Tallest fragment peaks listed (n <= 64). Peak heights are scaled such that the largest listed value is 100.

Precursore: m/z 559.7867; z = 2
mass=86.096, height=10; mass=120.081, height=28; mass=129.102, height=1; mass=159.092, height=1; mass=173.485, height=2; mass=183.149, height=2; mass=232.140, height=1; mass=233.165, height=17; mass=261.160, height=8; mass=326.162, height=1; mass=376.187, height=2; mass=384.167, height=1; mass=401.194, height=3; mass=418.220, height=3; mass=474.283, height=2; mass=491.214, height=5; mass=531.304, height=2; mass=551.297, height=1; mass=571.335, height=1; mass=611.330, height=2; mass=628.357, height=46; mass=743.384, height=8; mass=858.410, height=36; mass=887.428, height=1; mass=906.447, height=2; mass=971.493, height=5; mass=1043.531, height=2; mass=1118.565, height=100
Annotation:
L/I immonium 86.096
F immonium 120.081
W immonium 159.092
y2 232.140
a2 233.165
b2 261.160
b3 376.187
y3-NH3 401.194
y3 418.220
b4 491.214
y4 531.304
y5-NH3 611.330
y5 628.357
y6 743.384
y7 858.410
b7 887.428
y8 971.493
b8 1043.531
precursor 1118.565
Ranked matches: {"FLDDPIWRG": 0.99}
PTMs: none
Formula: C53H75N13O14
Error: +2.9 ppm
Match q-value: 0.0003
Protein: Cytoplasmic FMR1-interacting protein 1 (CYFIP1, Q7L576)
Location: 1103-1111
Organism: Homo sapiens
Observed mass: 1117.559 Da

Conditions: The analysed material came from Homo sapiens. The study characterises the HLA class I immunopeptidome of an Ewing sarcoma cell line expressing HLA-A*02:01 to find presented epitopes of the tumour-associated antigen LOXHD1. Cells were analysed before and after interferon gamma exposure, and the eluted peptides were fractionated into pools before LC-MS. Sample conditions: run type: fraction series; strain: SK-N-MC expressing HLA-A*02:01; material: cells; health: Ewing sarcoma; treatment: untreated; extract: HLA class I peptides (bb7.2 immunoprecipitation); fraction: 7. Proteolytic digestion was not part of the sample preparation. Instrument | Orbitrap Fusion.